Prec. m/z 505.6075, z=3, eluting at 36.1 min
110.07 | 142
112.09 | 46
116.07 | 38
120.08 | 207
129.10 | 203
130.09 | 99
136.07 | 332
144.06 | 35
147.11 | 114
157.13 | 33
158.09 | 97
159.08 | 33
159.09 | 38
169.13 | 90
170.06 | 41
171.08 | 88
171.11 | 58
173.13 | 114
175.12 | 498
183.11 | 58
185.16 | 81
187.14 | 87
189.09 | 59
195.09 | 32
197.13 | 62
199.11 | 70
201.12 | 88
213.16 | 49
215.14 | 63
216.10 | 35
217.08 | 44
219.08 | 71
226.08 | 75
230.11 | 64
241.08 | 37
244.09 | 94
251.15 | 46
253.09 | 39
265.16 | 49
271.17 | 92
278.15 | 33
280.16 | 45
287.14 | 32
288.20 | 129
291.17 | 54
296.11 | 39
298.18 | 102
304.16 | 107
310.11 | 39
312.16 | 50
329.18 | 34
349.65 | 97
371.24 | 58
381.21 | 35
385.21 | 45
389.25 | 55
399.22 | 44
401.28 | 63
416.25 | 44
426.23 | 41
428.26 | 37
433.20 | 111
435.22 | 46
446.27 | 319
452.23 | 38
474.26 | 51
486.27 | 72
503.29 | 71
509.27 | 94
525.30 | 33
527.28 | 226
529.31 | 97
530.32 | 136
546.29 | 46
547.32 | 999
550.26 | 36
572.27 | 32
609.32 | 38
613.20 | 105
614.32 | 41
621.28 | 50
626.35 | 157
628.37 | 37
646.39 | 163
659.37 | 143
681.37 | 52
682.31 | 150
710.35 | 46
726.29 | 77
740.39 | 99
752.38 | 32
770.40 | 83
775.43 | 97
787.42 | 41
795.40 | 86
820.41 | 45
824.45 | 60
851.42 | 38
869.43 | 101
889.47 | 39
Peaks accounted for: {"547.32": "y5", "175.12": "y1", "446.27": "y4", "527.28": "b5", "646.39": "y6", "626.35": "b6", "288.20": "y2", "173.13": "int(VT-CO)", "298.18": "b3", "869.43": "b8", "740.39": "b7", "158.09": "y1-NH3", "775.43": "y7", "529.31": "y5-H2O", "244.09": "int(NE)", "509.27": "b5-H2O", "271.17": "y2-NH3", "169.13": "int(PV-CO)", "201.12": "int(VT)", "187.14": "int(TL-CO)", "226.08": "int(NE-H2O)", "486.27": "y9-NH3²⁺", "199.11": "b2", "230.11": "int(TQ)", "215.14": "int(TL)", "197.13": "int(PV)", "183.11": "int(VT-H2O)", "371.24": "y3-H2O", "171.11": "a2", "389.25": "y3", "265.16": "y5-H2O²⁺", "112.09": "imm. R-NH3", "280.16": "b3-H2O", "399.22": "b4", "426.23": "int(PVTQ)", "889.47": "y8", "609.32": "y11²⁺", "851.42": "b8-H2O", "628.37": "y6-H2O", "428.26": "y4-H2O", "216.10": "int(NE-CO)", "381.21": "b4-H2O", "329.18": "int(VTQ)", "159.08": "int(TG)", "525.30": "int(PVTQV)"}
Assignment: TPVTQVNEVTGTLR - 99%
Modifications: none
Formula: C64H111N19O23
Calculated mass: 1513.8100 Da
Matched intensity: 55%
Bonds covered: 12 of 13
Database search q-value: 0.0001
Protein match: Large ribosomal subunit protein mL49 (MRPL49, Q13405)
Position in protein: 135-148
Order taken from the database: T1-P2

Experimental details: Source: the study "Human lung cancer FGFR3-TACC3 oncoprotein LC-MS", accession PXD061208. Derived from Homo sapiens. The study looks for interaction partners that may mediate oncogenesis driven by the FGFR3-TACC3 fusion in lung cancer. FLAG immunoprecipitates from A549 cells expressing FGFR3 or one of two FGFR3-TACC3 fusion variants (FTS, FTL) were analysed by label-free quantitative proteomics. Recorded for this sample: strain: A549; material: cell lysate immunoprecipitate; genotype: FGFR3 overexpression; extract: anti-FLAG immunoprecipitation. The digest was prepared with trypsin. Run on Orbitrap Exploris 480, fragmented with HCD.